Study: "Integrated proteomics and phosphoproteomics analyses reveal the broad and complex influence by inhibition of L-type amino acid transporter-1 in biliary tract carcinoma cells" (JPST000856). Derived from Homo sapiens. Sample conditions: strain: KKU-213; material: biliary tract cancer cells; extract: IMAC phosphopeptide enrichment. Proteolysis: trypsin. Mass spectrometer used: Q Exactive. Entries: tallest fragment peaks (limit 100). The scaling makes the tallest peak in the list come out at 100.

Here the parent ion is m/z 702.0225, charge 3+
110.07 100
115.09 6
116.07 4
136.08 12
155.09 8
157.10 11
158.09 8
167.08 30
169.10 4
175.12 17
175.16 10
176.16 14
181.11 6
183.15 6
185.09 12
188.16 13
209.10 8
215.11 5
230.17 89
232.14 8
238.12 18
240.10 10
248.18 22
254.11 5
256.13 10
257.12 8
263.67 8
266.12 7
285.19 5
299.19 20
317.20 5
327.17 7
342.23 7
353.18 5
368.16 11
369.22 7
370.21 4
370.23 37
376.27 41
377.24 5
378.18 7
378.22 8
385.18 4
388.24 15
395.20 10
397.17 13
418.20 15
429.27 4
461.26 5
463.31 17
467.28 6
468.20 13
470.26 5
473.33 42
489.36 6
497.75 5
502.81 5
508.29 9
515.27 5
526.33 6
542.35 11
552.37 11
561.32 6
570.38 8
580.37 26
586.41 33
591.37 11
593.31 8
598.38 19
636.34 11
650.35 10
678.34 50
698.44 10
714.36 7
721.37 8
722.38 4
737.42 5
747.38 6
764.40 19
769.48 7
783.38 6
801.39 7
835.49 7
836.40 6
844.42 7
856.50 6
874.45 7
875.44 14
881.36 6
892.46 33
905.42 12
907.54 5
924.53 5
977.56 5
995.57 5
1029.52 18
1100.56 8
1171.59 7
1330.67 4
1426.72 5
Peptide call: (tmt)-S(ph)APLPSAAAHQQQLYGR
Reliability: 0.99
Alternative assignments: none
Formula: C86[13C]4H144N26[15N]O29P; Calculated monoisotopic mass: 2103.0465 Da; Explained intensity: 48%; Bonds covered: 13 of 16; Protein match: Histone acetyltransferase KAT6A (KAT6A, Q92794); Protein positions: 1861-1877; Stretches of unproven order: P3-L4, P5-A7
Matched peaks:
- 110.07: imm H
- 230.17: whole tag
- 678.34: b4
- 370.23: b2-H3PO4
- 892.46: y7
- 580.37: b4-H3PO4
- 764.40: y6
- 1029.52: y8
- 238.12: int. PSA-H2O
- 175.12: y1
- 875.44: y7-NH3
- 397.17: b1
- 468.20: b2
- 136.08: imm Y
- 636.34: y5
- 395.20: y3
- 256.13: int. PSA
- 650.35: a4
- 508.29: y4
- 1100.56: y9
- 158.09: y1-NH3
- 232.14: y2
- 378.18: y3-NH3
- 835.49: b7-H3PO4
- 844.42: b6-H2O
- 327.17: int. PSAA
- 1171.59: y10
- 747.38: y6-NH3
- 467.28: b3-H3PO4
- 1426.72: y13
- 977.56: b9-H3PO4
- 215.11: y2-NH3
- 515.27: y8++
- 370.21: int. QQL
- 385.18: int. QQQ